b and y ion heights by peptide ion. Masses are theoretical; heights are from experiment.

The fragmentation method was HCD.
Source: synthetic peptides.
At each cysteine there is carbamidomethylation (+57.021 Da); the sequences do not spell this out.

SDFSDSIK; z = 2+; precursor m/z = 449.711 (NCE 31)
147.113:10000 "y1+"
203.066:4812 "b2+"
260.197:1976 "y2+"
275.148:60 "y5++"
347.229:3298 "y3+"
348.682:819 "y6++"
350.135:110 "b3+"
437.167:714 "b4+"
462.256:3218 "y4+"
549.288:4539 "y5+"
552.194:165 "b5+"
639.226:126 "b6+"
696.356:6655 "y6+"
811.383:1059 "y7+"

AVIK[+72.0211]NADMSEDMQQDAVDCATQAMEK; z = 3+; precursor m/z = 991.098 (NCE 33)
147.113:4004 "y1+"
171.113:3220 "b2+"
276.155:3545 "y2+"
284.197:2725 "b3+"
407.196:5649 "y3+"
478.233:10000 "y4+"
484.313:5044 "b4+"
598.356:3118 "b5+"
606.292:4138 "y5+"
623.785:816 "b11++"
669.393:4636 "b6+"
707.339:8579 "y6+"
778.376:4666 "y7+"
784.420:5532 "b7+"
915.460:3992 "b8+"
1002.492:1682 "b9+"
1131.535:1189 "b10+"
1246.562:6074 "b11+"
1377.603:1006 "b12+"

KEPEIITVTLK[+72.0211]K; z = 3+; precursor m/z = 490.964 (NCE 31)
147.113:5039 "y1+"
258.145:1899 "b2+"
281.184:283 "y4++"
299.166:767 "b5++"
330.718:1232 "y5++"
347.229:7256 "y2+"
355.708:69 "b6++"
381.242:257 "y6++"
406.232:4268 "b7++"
455.766:168 "b8++"
460.313:3333 "y3+"
484.240:1302 "b4+"
494.326:163 "y8++"
561.361:9321 "y4+"
597.324:10000 "b5+"
607.374:147 "y10++"
660.429:3816 "y5+"
710.408:2595 "b6+"
761.477:6831 "y6+"
811.456:1807 "b7+"
874.561:599 "y7+"
910.524:550 "b8+"

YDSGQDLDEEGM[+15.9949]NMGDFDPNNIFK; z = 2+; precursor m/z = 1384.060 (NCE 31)
147.113:3872 "y1+"
279.098:1175 "b2+"
294.181:3665 "y2+"
407.265:2355 "y3+"
521.308:1639 "y4+"
551.210:511 "b5+"
635.351:348 "y5+"
666.237:2446 "b6+"
732.404:10000 "y6+"
779.321:170 "b7+"
894.348:3618 "b8+"
994.499:554 "y8+"
1023.390:615 "b9+"
1108.959:559 "y19++"
1109.526:1124 "y9+"
1166.548:1309 "y10+"
1201.499:1037 "y21++"
1297.588:1830 "y11+"
1615.688:477 "y14+"
1873.773:754 "y16+"

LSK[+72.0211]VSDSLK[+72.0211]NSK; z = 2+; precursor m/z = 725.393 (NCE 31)
147.113:3127 "y1+"
201.123:3103 "b2+"
234.145:674 "y2+"
348.188:3623 "y3+"
395.203:359 "b7++"
401.239:4966 "b3+"
432.227:1106 "y7++"
500.308:764 "b4+"
548.304:2773 "y4+"
587.340:622 "b5+"
661.388:660 "y5+"
702.367:567 "b6+"
748.420:2057 "y6+"
863.447:1505 "y7+"
950.479:10000 "y8+"
1049.547:5737 "y9+"
1102.599:114 "b9+"
1249.663:565 "y10+"
1336.695:312 "y11+"

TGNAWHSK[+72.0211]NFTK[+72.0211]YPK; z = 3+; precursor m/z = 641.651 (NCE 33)
147.113:3171 "y1+"
159.076:4050 "b2+"
244.166:10000 "y2+"
273.119:2003 "b3+"
344.156:643 "b4+"
407.229:3640 "y3+"
428.234:198 "y6++"
585.314:233 "y8++"
607.345:1814 "y4+"
667.295:393 "b6+"
697.359:3057 "y10++"
708.393:2961 "y5+"
754.327:345 "b7+"
790.399:1217 "y11++"
825.917:1211 "y12++"
855.461:1719 "y6+"
882.939:1271 "y13++"
911.450:1927 "y14++"
954.443:320 "b8+"
969.504:2072 "y7+"
1068.486:815 "b9+"
1169.620:1597 "y8+"
1215.554:243 "b10+"
1256.652:3440 "y9+"
1316.602:306 "b11+"
1393.711:1224 "y10+"

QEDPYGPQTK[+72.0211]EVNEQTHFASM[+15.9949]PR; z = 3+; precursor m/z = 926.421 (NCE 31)
175.119:7744 "y1+"
258.108:6074 "b2+"
272.172:8857 "y2+"
373.135:9302 "b3+"
431.205:2969 "y7++"
470.188:1138 "b4+"
506.239:2389 "y4+"
577.276:4314 "y5+"
633.251:1460 "b5+"
667.301:3650 "y11++"
690.273:1219 "b6+"
716.836:1141 "y12++"
724.345:5552 "y6+"
781.357:6465 "y13++"
787.326:253 "b7+"
861.404:2876 "y7+"
881.415:8931 "y14++"
915.384:2032 "b8+"
931.939:4673 "y15++"
962.451:3840 "y8+"
995.968:3052 "y16++"
1044.494:5913 "y17++"
1073.005:10000 "y18++"
1090.510:2201 "y9+"
1203.063:5298 "y20++"
1219.552:459 "y10+"
1325.098:210 "y22++"
1333.595:1779 "y11+"
1345.591:566 "b11+"
1432.664:977 "y12+"
1561.706:3252 "y13+"
1761.823:822 "y14+"
1862.870:511 "y15+"

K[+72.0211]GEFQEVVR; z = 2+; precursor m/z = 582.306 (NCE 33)
175.119:2783 "y1+"
258.145:3757 "b2+"
274.187:1335 "y2+"
373.256:1467 "y3+"
387.187:4172 "b3+"
502.298:2372 "y4+"
534.256:461 "b4+"
630.357:3342 "y5+"
662.314:217 "b5+"
777.425:5762 "y6+"
791.357:264 "b6+"
890.425:211 "b7+"
906.468:4702 "y7+"
963.489:10000 "y8+"

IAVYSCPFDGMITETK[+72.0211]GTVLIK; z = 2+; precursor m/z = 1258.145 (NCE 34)
147.113:2676 "y1+"
185.128:10000 "b2+"
260.197:1689 "y2+"
284.197:6987 "b3+"
373.281:3022 "y3+"
447.260:866 "b4+"
472.349:1530 "y4+"
534.292:587 "b5+"
573.397:737 "y5+"
630.419:3916 "y6+"
703.402:833 "y12++"
830.535:2192 "y7+"
911.487:581 "y16++"
931.582:3638 "y8+"
1060.625:2018 "y9+"
1161.672:6270 "y10+"
1274.757:3030 "y11+"
1405.797:433 "y12+"
1462.819:3904 "y13+"
1577.845:1787 "y14+"
1724.914:573 "y15+"
1821.967:4365 "y16+"